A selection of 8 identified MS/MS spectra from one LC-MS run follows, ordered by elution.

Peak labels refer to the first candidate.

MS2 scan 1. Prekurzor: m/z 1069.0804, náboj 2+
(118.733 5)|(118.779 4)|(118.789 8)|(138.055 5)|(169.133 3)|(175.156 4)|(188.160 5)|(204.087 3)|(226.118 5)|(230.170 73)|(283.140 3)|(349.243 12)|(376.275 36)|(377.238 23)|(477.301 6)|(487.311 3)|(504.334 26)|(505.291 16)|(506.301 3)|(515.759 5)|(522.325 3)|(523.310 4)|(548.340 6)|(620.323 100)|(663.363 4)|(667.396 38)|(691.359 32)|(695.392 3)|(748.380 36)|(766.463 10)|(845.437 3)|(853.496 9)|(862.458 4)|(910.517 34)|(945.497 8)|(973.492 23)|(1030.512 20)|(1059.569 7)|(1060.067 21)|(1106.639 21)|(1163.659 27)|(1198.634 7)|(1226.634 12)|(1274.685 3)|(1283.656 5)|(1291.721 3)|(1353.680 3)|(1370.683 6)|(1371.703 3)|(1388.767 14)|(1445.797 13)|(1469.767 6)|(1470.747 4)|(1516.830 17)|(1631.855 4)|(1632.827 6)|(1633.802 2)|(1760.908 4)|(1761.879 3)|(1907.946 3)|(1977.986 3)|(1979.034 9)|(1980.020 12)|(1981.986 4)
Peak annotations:
376.275  y1 +K(tmt)
504.334  y2 +Q
667.396  y3 +Y
766.463  y4 +V
853.496  y5 +S
910.517  y6 +G
1106.639  y8 +PV
1163.659  y9 +G
1291.721  y10 +Q
1388.767  y11 +P
1445.797  y12 +G
1516.830  y13 +A
1631.855  y14 +D
377.238  b1 +(tmt)-F
620.323  b3 +QD
691.359  b4 +A
748.380  b5 +G
845.437  b6 +P
973.492  b7 +Q
1030.512  b8 +G
1226.634  b10 +PV
1283.656  b11 +G
1370.683  b12 +S
1469.767  b13 +V
1632.827  b14 +Y
487.311  y2-NH3
1274.685  y10-NH3
349.243  a1
477.301  a2
663.363  a4
945.497  a7
1198.634  a10
1059.569  prec-H2O++
1060.067  prec-NH3++
226.118  int(PQ)
283.140  int(GPQ)
230.170  cleaved tag
Proposed sequence: (tmt)-FQDAGPQGPVGSVYQK(tmt) selected as M+1
Confidence in the match: confident
Bonds covered: 14 of 15 | Residues the ladder does not order: P9-V10

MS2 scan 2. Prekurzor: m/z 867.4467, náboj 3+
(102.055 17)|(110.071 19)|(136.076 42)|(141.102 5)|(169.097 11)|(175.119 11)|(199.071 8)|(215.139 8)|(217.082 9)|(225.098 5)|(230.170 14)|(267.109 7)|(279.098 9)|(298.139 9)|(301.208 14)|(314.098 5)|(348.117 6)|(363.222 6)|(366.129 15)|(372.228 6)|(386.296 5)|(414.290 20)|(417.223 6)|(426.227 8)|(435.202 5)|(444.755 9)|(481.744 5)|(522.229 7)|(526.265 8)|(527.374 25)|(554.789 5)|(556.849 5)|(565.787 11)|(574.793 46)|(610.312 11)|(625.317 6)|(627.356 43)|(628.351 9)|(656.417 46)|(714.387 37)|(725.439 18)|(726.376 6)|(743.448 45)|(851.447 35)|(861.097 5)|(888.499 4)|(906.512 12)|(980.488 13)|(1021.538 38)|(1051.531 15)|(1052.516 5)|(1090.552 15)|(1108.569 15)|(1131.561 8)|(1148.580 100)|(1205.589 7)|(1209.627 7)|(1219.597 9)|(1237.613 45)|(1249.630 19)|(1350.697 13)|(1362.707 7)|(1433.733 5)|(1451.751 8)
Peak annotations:
175.119  y1 +R
627.356  y5
714.387  y6 +S
851.447  y7 +H
426.227  y7++
980.488  y8 +E
1051.531  y9 +A
526.265  y9++
1148.580  y10 +P
574.793  y10++
1249.630  y11 +T
625.317  y11++
1362.707  y12 +L
301.208  b1 +(tmt)-A
414.290  b2 +I
527.374  b3 +L
656.417  b4 +E
743.448  b5 +S
906.512  b6 +Y
1021.538  b7 +D
1108.569  b8 +S
1237.613  b9 +E
1350.697  b10 +L
1451.751  b11 +T
417.223  y7-H2O++
481.744  y8-H2O++
1131.561  y10-NH3
565.787  y10-H2O++
725.439  b5-H2O
888.499  b6-H2O
1090.552  b8-H2O
1219.597  b9-H2O
1433.733  b11-H2O
386.296  a2
141.102  int(PA-CO)
169.097  int(PA)
199.071  int(ES-H2O)
215.139  int(LT)
217.082  int(ES)
225.098  int(HS)
267.109  int(EH)
279.098  int(YD)
298.139  int(PAE)
348.117  int(SYD-H2O)
366.129  int(SYD)
522.229  int(PAEHS)
102.055  imm. E
110.071  imm. H
136.076  imm. Y
230.170  cleaved tag
Proposed sequence: (tmt)-AILESYDSELTPAEHSPQLNR selected as M+1
Confidence in the match: confident
Bonds covered: 17 of 20 | Residues the ladder does not order: P17-N20

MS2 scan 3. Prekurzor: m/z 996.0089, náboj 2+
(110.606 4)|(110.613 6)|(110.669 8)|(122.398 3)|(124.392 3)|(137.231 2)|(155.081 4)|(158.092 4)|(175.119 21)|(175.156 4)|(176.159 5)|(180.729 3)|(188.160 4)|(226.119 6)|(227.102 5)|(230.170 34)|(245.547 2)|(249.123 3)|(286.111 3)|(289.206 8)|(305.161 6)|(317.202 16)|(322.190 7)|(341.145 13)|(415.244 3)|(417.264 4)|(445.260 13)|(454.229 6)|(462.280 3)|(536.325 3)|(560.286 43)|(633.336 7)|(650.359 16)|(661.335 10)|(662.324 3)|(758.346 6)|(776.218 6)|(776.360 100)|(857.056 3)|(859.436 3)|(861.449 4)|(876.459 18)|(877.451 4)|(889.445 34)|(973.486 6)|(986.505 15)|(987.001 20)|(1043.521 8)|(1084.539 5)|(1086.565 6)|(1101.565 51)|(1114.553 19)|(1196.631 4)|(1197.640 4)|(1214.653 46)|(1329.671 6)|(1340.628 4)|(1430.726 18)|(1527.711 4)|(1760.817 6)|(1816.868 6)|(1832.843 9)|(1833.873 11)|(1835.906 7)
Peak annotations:
175.119  y1 +R
322.190  y2 +F
536.325  y4 +LT
650.359  y5 +N
876.459  y7 +PE
1101.565  y10 +PGA
1214.653  y11 +L
1329.671  y12 +D
1430.726  y13 +T
317.202  b1 +(tmt)-S
445.260  b2 +Q
560.286  b3 +D
661.335  b4 +T
776.360  b5 +D
889.445  b6 +L
986.505  b7 +P
1043.521  b8 +G
1114.553  b9 +A
158.092  y1-NH3
305.161  y2-NH3
633.336  y5-NH3
859.436  y7-NH3
1084.539  y10-NH3
1196.631  y11-H2O
1197.640  y11-NH3
758.346  b5-H2O
289.206  a1
417.264  a2
861.449  a6
1086.565  a9
987.001  prec-NH3++
155.081  int(PG)
226.119  int(PGA)
227.102  int(PE)
249.123  int(TF)
341.145  int(PEN)
454.229  int(PENL)
230.170  cleaved tag
Proposed sequence: (tmt)-SQDTDLPGAPENLTFR selected as M+1
Confidence in the match: confident
Bonds covered: 13 of 15 | Residues the ladder does not order: P10-E11, L13-T14

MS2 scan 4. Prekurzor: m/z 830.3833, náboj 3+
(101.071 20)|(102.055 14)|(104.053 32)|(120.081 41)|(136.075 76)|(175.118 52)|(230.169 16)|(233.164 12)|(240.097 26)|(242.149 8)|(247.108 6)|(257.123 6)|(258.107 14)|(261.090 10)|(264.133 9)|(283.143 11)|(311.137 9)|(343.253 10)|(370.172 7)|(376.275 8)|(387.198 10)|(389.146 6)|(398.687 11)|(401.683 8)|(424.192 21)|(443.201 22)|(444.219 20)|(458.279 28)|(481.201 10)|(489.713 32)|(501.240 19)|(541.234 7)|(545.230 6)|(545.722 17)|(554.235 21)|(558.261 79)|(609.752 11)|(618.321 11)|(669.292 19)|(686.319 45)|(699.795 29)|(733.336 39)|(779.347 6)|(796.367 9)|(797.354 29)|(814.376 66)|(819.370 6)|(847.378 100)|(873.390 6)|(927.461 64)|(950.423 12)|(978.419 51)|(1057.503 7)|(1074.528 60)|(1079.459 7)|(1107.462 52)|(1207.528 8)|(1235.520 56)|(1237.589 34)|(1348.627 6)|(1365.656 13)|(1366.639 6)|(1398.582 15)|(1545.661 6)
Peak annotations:
175.118  y1 +R
387.198  y3 +PD
444.219  y4 +G
501.240  y5 +G
558.261  y6 +G
686.319  y7 +Q
814.376  y8 +Q
927.461  y9 +I
1074.528  y10 +F
1237.589  y11 +Y
1365.656  y12 +Q
343.253  b1 +(tmt)-I
458.279  b2 +D
733.336  b4 +C(cam)D
847.378  b5 +N
370.172  y3-NH3
541.234  y6-NH3
669.292  y7-NH3
796.367  y8-H2O
797.354  y8-NH3
398.687  y8-H2O++
1057.503  y10-NH3
1348.627  y12-NH3
240.097  int(EQ-H2O)
242.149  int(IQ)
257.123  int(QQ)
258.107  int(EQ)
283.143  int(YF-CO)
311.137  int(YF)
101.071  imm. Q
102.055  imm. E
104.053  imm. M
120.081  imm. F
136.075  imm. Y
230.169  cleaved tag
Proposed sequence: (tmt)-IDC(cam)DNM(ox)EQYFIQQGGGPDR selected as M+1
Confidence in the match: probable
Bonds covered: 15 of 18 | Residues the ladder does not order: C3-D4, M6-E7, P17-D18

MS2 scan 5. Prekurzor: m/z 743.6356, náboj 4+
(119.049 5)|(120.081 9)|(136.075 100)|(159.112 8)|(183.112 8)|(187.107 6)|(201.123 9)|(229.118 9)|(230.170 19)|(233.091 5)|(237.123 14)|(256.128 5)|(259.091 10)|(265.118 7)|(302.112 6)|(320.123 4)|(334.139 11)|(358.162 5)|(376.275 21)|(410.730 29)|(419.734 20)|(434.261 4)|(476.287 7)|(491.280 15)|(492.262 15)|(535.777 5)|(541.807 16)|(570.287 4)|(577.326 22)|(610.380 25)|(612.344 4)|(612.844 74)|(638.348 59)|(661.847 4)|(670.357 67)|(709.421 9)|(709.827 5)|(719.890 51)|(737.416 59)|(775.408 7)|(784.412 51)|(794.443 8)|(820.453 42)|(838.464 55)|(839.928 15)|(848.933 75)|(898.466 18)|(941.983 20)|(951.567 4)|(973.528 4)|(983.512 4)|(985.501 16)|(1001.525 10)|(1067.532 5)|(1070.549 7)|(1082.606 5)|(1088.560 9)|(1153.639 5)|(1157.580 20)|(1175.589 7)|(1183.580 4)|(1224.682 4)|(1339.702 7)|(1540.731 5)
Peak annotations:
376.275  y1 +K(tmt)
610.380  y3 +PH
951.567  y6 +NAR
476.287  y6++
1082.606  y7 +M
541.807  y7++
1153.639  y8 +A
577.326  y8++
1224.682  y9 +A
612.844  y9++
1339.702  y10 +D
670.357  y10++
719.890  y11++ +V
784.412  y12++ +E
848.933  y13++ +E
898.466  y14++ +V
941.983  y15++ +S
985.501  y16++ +S
434.261  b2 +(tmt)-GF
491.280  b3 +G
638.348  b4 +F
737.416  b5 +V
838.464  b6 +T
1001.525  b7 +Y
1088.560  b8 +S
1175.589  b9 +S
661.847  y10-NH3++
775.408  y12-H2O++
839.928  y13-H2O++
820.453  b6-H2O
983.512  b7-H2O
1070.549  b8-H2O
1157.580  b9-H2O
709.421  a5
973.528  a7
159.112  int(SV-CO)
183.112  int(VT-H2O)
187.107  int(SV)
201.123  int(VT)
229.118  int(VE)
237.123  int(TY-CO)
259.091  int(EE)
265.118  int(TY)
358.162  int(VEE)
120.081  imm. F
136.075  imm. Y
230.170  cleaved tag
Proposed sequence: (tmt)-GFGFVTYSSVEEVDAAMNARPHK(tmt) selected as M+1
Confidence in the match: confident
Bonds covered: 18 of 22 | Residues the ladder does not order: G1-F2, N18-R20, P21-H22

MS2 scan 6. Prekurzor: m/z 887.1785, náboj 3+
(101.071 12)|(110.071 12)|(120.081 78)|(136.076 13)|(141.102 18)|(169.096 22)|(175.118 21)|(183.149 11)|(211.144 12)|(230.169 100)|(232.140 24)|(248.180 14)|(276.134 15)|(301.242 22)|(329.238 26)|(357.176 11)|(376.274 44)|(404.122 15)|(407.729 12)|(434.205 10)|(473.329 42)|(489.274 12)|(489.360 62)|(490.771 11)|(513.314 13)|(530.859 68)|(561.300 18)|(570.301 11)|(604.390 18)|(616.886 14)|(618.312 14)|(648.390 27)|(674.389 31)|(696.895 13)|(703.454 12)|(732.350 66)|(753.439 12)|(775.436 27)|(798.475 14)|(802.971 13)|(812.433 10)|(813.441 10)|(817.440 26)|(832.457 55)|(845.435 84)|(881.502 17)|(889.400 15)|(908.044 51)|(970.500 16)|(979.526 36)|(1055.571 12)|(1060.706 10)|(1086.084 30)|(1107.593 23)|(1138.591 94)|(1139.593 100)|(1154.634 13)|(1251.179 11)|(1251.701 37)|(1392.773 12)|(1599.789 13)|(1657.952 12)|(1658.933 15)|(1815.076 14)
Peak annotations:
376.274  y1 +K(tmt)
489.360  y2 +I
604.390  y3 +D
703.454  y4 +V
1060.706  y5 +K(tmt)
530.859  y5++
616.886  y7++ +GN(deam)
1392.773  y8 +C(cam)
696.895  y8++
753.439  y9++ +L
802.971  y10++ +V
1815.076  y12 +PI
908.044  y12++
329.238  b1 +(tmt)-V
489.274  b2 +C(cam)
618.312  b3 +E
732.350  b4 +N
845.435  b5 +I
1055.571  b7 +PI
1154.634  b8 +V
1599.789  b12
1086.084  b15++ +K(tmt)VD
301.242  a1
817.440  a5
881.502  prec-NH3+++
357.176  int(ENI)
404.122  int(C(cam)EN)
230.169  cleaved tag
Proposed sequence: (tmt)-VC(cam)ENIPIVLC(cam)GN(deam)K(tmt)VDIK(tmt)
Confidence in the match: confident
Precursor mass error: +3.0 ppm | Bonds covered: 14 of 16 | Residues the ladder does not order: P6-I7, G11-N12

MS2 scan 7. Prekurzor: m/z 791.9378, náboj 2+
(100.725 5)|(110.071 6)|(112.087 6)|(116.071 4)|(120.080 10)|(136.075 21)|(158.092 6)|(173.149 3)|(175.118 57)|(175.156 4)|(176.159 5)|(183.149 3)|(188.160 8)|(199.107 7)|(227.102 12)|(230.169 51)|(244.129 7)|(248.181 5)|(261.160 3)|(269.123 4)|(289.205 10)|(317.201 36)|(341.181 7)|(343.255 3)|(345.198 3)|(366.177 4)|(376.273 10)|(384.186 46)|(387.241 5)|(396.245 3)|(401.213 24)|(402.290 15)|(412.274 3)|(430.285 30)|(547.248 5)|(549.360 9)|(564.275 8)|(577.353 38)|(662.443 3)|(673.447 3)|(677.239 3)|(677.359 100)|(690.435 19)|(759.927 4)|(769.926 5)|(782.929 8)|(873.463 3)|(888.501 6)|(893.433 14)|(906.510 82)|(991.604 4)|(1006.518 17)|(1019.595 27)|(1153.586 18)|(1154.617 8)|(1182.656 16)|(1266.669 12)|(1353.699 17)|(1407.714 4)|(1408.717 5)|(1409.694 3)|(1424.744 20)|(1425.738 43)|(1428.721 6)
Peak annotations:
175.118  y1 +R
401.213  y3 +PE
564.275  y4 +Y
677.359  y5 +L
893.433  y7 +TD
1006.518  y8 +L
1153.586  y9 +F
1266.669  y10 +L
317.201  b1 +(tmt)-S
430.285  b2 +L
577.353  b3 +F
690.435  b4 +L
906.510  b6 +TD
1019.595  b7 +L
1182.656  b8 +Y
158.092  y1-NH3
384.186  y3-NH3
547.248  y4-NH3
412.274  b2-H2O
888.501  b6-H2O
289.205  a1
402.290  a2
549.360  a3
662.443  a4
991.604  a7
782.929  prec-H2O++
199.107  int(PE-CO)
227.102  int(PE)
261.160  int(LF)
112.087  imm. R-NH3
120.080  imm. F
136.075  imm. Y
230.169  cleaved tag
Proposed sequence: (tmt)-SLFLTDLYPER
Confidence in the match: confident
Precursor mass error: +0.3 ppm | Bonds covered: 8 of 10 | Termini: one end was not made by the enzyme | Residues the ladder does not order: T5-D6, P9-E10

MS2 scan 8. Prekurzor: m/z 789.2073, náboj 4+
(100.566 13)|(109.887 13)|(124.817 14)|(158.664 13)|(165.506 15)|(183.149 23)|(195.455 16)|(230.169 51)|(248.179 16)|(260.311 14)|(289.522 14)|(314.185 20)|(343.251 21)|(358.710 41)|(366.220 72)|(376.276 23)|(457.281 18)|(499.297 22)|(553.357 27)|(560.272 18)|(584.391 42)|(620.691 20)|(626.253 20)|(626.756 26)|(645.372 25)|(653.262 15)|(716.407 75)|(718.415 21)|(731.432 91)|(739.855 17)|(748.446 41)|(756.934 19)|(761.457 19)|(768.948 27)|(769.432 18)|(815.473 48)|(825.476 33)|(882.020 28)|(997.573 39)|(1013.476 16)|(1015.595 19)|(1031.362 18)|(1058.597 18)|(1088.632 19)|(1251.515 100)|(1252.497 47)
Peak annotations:
376.276  y1 +K(tmt)
748.446  y4 +PQF
553.357  y5++ +K(tmt)
718.415  y8++ +NSE
768.948  y9++ +T
825.476  y10++ +L
882.020  y11++ +L
343.251  b1 +(tmt)-L
584.391  b3 +LQ
731.432  b4 +M(ox)
1088.632  b7 +PLF
366.220  y4-NH3++
560.272  int(PLFSD)
230.169  cleaved tag
Proposed sequence: (tmt)-LLQM(ox)PLFSDVLLTNSEK(tmt)PQFK(tmt) selected as M+2
Confidence in the match: confident
Bonds covered: 11 of 20 | Residues the ladder does not order: L2-Q3, P5-F7, S8-V10, N14-E16, P18-F20

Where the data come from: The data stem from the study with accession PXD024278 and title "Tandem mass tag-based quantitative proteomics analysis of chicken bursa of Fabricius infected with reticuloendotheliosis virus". Taxonomy: Gallus gallus. Sample details: strain: specific-pathogen-free chicken; material: bursa of Fabricius; fraction: 5. For digestion, trypsin was used. Instrument used: Q Exactive Plus. Fragmentation used: HCD.